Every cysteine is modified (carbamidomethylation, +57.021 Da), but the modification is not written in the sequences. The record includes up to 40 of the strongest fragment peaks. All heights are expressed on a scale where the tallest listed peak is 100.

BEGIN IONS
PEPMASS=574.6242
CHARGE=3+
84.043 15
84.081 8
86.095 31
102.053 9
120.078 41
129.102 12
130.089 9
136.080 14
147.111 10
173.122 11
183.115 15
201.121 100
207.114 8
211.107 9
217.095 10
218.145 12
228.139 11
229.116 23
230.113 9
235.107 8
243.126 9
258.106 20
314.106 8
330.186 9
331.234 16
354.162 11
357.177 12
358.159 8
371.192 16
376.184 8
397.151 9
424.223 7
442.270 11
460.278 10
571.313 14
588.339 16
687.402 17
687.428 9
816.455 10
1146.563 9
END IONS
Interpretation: DIFSLSNEEVQELAK (confidence 0.99)
Modified residues: none
Explained intensity: 71%
Peak assignments: immonium E-18 (84.043), immonium K-17 (84.081), immonium L/I (86.095), immonium F (120.078), y1-18 (129.102), y1 (147.111), a2 (201.121), int. FS-28 (207.114), b2-18 (211.107), int. FS-18 (217.095), b2 (229.116), int. FS (235.107), y3 (331.234), int. EVQ (357.177), int. EEV (358.159), int. QEL (371.192), b3 (376.184), y4-18 (442.270), y4 (460.278), y5-17 (571.313), y5 (588.339), y6 (687.402), y7 (816.455), y10 (1146.563)

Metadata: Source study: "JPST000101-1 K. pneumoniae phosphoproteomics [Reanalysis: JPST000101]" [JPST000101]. The sample originates from Klebsiella pneumoniae. The peptides come from proteins digested with trypsin. Mass spectrometer: TripleTOF 5600.